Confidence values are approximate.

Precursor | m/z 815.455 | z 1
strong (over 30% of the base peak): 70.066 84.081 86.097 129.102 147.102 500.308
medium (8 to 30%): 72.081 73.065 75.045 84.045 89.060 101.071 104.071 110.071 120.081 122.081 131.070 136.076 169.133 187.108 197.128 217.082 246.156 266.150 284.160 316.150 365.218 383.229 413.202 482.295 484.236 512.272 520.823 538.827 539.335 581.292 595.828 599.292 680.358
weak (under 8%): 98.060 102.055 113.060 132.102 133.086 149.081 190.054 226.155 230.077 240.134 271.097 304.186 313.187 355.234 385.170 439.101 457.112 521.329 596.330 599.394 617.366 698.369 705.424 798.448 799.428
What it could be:
  SEVPVSVV - 99%
Mods: none
Formula: C36H62N8O13
Cleavages seen: 5 of 7
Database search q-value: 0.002
Protein: Pre-rRNA-processing protein TSR1 homolog (TSR1, Q2NL82)
Residues: 563-570
Protein's organism: Homo sapiens
Observed mass: 814.448 Da
Marked peaks: {"304.186": "y3", "500.308": "y5", "217.082": "b2", "316.150": "b3", "413.202": "b4", "512.272": "b5", "698.369": "b7", "482.295": "y5-H2O", "581.292": "b6-H2O", "680.358": "b7-H2O", "266.150": "int(PVS-H2O)", "284.160": "int(PVS)", "383.229": "int(VPVS)", "70.066": "imm(P)", "72.081": "imm(V)", "84.045": "imm(E-H2O)", "102.055": "imm(E)"}

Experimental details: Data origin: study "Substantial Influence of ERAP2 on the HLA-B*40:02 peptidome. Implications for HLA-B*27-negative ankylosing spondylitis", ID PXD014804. Sample from Homo sapiens. Conditions of this sample: strain: HMy2.C1R transfected with HLA-B*40:02; material: B lymphoblastoid cells; extract: HLA class I-bound peptides (W6/32 immunoaffinity, acid elution). The spectra come from peptides that were not subjected to protease digestion. Spectra from Q Exactive, fragmentation method HCD.